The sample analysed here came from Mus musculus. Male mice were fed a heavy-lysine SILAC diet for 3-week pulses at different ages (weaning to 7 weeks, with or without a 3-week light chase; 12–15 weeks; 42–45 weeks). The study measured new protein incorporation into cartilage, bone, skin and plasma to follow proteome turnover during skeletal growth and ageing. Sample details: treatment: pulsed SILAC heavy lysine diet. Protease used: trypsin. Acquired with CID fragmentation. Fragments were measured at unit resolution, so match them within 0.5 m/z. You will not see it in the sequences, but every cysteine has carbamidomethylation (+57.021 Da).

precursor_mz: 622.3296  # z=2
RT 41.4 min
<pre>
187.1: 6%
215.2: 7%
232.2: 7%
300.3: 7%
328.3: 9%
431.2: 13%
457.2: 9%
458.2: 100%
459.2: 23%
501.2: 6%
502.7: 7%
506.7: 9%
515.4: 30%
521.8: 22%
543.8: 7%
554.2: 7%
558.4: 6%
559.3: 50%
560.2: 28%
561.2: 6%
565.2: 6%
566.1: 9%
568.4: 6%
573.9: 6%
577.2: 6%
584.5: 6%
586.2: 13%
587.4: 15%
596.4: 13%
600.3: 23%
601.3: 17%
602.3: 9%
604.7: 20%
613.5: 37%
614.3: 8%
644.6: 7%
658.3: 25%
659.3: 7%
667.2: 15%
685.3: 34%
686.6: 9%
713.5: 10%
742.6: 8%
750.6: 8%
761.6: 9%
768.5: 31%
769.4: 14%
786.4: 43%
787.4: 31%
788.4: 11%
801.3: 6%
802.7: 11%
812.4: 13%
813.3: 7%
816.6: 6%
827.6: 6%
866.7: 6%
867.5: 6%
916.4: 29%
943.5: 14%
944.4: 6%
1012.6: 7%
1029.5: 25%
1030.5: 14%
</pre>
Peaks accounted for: 232.2 = y(2), 458.2 = y(4), 559.3 = y(5), 658.3 = y(6), 787.4 = y(7), 916.4 = y(8), 1029.5 = y(9), 515.4 = y(9)++, 215.2 = b(2), 328.3 = b(3), 457.2 = b(4), 586.2 = b(5), 685.3 = b(6), 786.4 = b(7), 1012.6 = b(9), 568.4 = b(5)-H2O, 768.5 = b(7)-H2O, 187.1 = a(2), 300.3 = a(3), 613.5 = precursor-H2O++, 459.2 = y(4) 13C, 659.3 = y(6) 13C, 769.4 = b(7)-H2O 13C, 788.4 = y(7) 13C, 1030.5 = y(9) 13C
Best match: TIIEEVTPEGR
Confidence: 0.99
Next best: none
Elemental formula: C53H90N14O20
Theoretical neutral mass: 1242.6456 Da
Error: -0.8 ppm
Share of listed intensity explained: 59%
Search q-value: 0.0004
From protein: Keratin 10 (Krt10, A0A1B0GSR7)
Location: 72-82
Measured neutral mass: 1242.645 Da
Residues whose order the peaks leave open: T1-I2, P8-E9, G10-R11